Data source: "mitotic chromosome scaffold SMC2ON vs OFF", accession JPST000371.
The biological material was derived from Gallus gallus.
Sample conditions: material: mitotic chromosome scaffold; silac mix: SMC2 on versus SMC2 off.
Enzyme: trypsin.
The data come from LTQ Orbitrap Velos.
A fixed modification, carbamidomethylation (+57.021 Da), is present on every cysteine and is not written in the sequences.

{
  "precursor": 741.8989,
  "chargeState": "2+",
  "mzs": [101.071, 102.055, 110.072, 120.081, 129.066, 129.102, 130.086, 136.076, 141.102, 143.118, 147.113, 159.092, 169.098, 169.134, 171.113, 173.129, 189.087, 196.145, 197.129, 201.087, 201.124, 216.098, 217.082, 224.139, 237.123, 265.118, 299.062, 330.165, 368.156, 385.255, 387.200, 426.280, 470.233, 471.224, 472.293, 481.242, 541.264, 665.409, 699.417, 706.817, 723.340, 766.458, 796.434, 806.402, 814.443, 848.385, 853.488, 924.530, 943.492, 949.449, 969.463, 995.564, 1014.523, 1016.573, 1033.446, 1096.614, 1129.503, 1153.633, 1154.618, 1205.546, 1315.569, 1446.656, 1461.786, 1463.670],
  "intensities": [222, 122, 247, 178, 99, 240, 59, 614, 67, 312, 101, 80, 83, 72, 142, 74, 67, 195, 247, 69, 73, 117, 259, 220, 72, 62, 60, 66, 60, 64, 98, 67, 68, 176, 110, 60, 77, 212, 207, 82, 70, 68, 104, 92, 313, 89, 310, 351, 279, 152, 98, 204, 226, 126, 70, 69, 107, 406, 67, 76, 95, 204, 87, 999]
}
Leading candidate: TDLGTAASTPAAALSK[Label:13C(6)15N(2)]
Confidence: 0.99
Alternative assignments: none found
Modified residues: a heavy SILAC label on K16 | Formula: C56[13C]6H107N15[15N]2O24 | Monoisotopic mass: 1481.7817 Da | Error: +1.1 ppm | Cleavages seen: 9 of 15 | Residues the ladder does not order: T1-D2, P10-A12, A13-K16
Labelled peaks:
m/z 426.280: y4
m/z 665.409: y7
m/z 766.458: y8
m/z 853.488: y9
m/z 924.530: y10
m/z 995.564: y11
m/z 1096.614: y12
m/z 1153.633: y13
m/z 217.082: b2
m/z 330.165: b3
m/z 541.264: b6-H2O
m/z 189.087: a2